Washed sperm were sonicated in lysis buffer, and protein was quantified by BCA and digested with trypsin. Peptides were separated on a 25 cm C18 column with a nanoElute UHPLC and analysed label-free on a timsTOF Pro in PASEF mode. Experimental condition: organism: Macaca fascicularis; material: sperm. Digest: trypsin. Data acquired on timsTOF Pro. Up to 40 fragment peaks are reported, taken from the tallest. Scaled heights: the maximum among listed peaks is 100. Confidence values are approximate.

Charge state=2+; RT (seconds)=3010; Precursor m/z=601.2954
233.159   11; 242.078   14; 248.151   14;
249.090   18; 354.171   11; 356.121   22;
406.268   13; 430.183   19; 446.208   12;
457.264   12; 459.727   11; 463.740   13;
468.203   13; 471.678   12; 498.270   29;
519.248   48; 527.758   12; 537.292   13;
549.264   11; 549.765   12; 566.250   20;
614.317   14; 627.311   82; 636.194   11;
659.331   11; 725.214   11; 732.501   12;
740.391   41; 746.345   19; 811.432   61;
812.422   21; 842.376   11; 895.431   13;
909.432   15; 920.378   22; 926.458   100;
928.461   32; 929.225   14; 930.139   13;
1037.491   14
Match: FQDAIEHVSR
Assignment confidence: very high, 99%
Mods: none
Molecular formula: C52H80N16O17
Calculated mass: 1200.5887 Da
Mass error: -10.4 ppm
Intensity explained: 47%
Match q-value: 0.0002
Neutral mass: 1200.576 Da
Order not fixed by the main ion series: H7-R10
Annotated peaks: {"498.27": "y4", "627.31": "y5 +E", "740.39": "y6 +I", "811.43": "y7 +A", "926.46": "y8 +D", "527.76": "y9++ +Q", "909.43": "y8-NH3", "1037.49": "y9-NH3", "519.25": "y9-NH3++"}